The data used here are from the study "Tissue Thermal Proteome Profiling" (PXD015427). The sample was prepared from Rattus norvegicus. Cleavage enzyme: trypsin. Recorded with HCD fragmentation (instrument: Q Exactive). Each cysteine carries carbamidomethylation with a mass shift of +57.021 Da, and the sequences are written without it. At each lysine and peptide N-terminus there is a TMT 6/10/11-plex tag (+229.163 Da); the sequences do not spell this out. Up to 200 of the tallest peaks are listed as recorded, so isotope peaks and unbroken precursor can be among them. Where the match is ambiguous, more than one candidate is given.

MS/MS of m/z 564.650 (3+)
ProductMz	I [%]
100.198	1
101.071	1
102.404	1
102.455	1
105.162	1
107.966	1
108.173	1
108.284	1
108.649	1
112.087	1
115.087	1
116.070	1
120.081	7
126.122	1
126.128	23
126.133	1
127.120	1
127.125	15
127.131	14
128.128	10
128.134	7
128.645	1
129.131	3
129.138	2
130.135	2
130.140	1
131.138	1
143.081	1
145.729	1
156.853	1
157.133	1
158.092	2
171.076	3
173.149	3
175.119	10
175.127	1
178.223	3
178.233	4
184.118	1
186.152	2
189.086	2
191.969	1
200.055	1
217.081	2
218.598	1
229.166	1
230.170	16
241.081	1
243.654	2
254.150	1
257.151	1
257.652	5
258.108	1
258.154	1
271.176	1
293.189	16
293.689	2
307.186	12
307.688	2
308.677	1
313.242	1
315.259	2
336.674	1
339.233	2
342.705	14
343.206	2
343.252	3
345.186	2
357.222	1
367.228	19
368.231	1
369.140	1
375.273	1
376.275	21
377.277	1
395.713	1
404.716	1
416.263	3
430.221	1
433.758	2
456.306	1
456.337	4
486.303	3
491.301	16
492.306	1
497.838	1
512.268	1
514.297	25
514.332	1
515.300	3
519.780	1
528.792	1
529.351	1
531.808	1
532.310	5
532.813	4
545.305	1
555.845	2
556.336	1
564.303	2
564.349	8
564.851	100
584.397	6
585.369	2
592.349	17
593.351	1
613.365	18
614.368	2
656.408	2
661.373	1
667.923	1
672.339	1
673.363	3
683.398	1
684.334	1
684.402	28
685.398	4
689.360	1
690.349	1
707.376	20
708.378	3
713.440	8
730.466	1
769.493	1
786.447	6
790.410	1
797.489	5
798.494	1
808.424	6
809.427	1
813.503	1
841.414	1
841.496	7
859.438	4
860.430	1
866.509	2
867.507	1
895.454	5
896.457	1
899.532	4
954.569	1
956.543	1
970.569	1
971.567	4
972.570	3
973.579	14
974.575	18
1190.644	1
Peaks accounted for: 120.081 = imm. F; 126.122 = reporter ion; 126.128 = reporter ion; 126.133 = reporter ion; 127.120 = reporter ion; 127.125 = reporter ion; 127.131 = reporter ion; 128.128 = reporter ion; 128.134 = reporter ion; 129.131 = reporter ion; 129.138 = reporter ion; 130.135 = reporter ion; 130.140 = reporter ion; 131.138 = reporter ion; 171.076 = internal ST-H2O; 184.118 = b1 2+; 189.086 = internal ST; 217.081 = internal TN[Deamidated]; 230.170 = cleaved tag; 257.652 = b2 2+; 258.154 = b2 2+ M+1; 307.186 = b3 2+; 307.688 = b3 2+ M+1; 339.233 = a1; 342.705 = b4 2+; 343.206 = b4 2+ M+1; 345.186 = y4-H2O 2+; 367.228 = b1; 368.231 = b1 M+1; 376.275 = y1; 377.277 = y1 M+1; 395.713 = y5-H2O 2+; 404.716 = y5 2+; 433.758 = b6-H2O 2+; 486.303 = a2; 491.301 = y2; 492.306 = y2 M+1; 514.297 = b2; 515.300 = b2 M+1; 585.369 = a3; 592.349 = y3; 593.351 = y3 M+1; 613.365 = b3; 614.368 = b3 M+1; 656.408 = a4; 684.402 = b4; 689.360 = y4-H2O; 690.349 = y4-NH3; 707.376 = y4; 708.378 = y4 M+1; 769.493 = a5; 790.410 = y5-H2O; 797.489 = b5; 798.494 = b5 M+1; 808.424 = y5; 809.427 = y5 M+1; 866.509 = b6-H2O; 867.507 = b6-H2O M+1; 895.454 = y6; 896.457 = y6 M+1
Peptide matches:
#1 HFVALSTN[Deamidated]TDK, 0.99
Monoisotopic mass: 1690.9296 Da
Matched intensity: 55%
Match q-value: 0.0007
Protein match: Glucose-6-phosphate isomerase (Gpi, Q6P6V0)
Protein positions: 242-252
Organism: Rattus norvegicus
Order taken from the database: none